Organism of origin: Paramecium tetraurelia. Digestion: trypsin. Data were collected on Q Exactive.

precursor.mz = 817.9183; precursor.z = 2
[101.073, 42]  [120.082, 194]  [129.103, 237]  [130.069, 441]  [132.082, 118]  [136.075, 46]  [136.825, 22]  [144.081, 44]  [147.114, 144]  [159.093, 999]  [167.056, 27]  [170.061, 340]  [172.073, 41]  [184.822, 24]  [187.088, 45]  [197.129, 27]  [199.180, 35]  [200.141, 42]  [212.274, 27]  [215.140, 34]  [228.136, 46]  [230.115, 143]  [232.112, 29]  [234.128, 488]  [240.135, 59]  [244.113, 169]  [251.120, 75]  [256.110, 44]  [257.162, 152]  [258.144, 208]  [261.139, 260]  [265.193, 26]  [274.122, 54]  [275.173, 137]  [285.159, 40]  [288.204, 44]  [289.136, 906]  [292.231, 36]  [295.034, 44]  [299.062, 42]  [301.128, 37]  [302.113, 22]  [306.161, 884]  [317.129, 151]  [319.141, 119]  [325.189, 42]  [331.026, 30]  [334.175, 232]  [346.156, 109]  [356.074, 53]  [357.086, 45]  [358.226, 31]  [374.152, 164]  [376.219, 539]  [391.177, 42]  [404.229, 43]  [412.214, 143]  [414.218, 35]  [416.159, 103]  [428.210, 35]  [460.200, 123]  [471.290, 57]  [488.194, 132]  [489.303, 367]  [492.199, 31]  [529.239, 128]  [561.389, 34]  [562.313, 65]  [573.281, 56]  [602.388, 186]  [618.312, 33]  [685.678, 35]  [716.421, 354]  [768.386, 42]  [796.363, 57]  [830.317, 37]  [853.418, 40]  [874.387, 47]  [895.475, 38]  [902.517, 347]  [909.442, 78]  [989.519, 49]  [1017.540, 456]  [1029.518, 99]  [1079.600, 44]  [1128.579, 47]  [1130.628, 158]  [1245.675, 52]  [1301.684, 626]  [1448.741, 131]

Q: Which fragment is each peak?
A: 159.093 W immonium, 306.161 a2, 1301.684 y11, 376.219 y3, 1017.540 y8, 489.303 y4, 716.421 y6, 902.517 y7, 129.103 y1-H2O, 258.144 y2-NH3, 120.082 F immonium, 602.388 y5, 1130.628 y9, 257.162 y2-H2O, 147.114 y1, 230.115 int(TQ), 275.173 y2, 488.194 b4-NH3, 1448.741 y12, 529.239 int(NLDW), 319.141 int(FGN), 416.159 int(DWN), 471.290 y4-H2O, 274.122 int(DW-CO), 228.136 int(NL), 200.141 int(NL-CO), 101.073 Q immonium, 391.177 b3, 172.073 int(GN), 285.159 int(GNL), 301.128 int(WN), 215.140 int(LT), 618.312 b5, 197.129 int(LT-H2O), 302.113 int(DW)

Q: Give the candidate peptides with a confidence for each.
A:
* WFGNLDWNLLTQK (confident)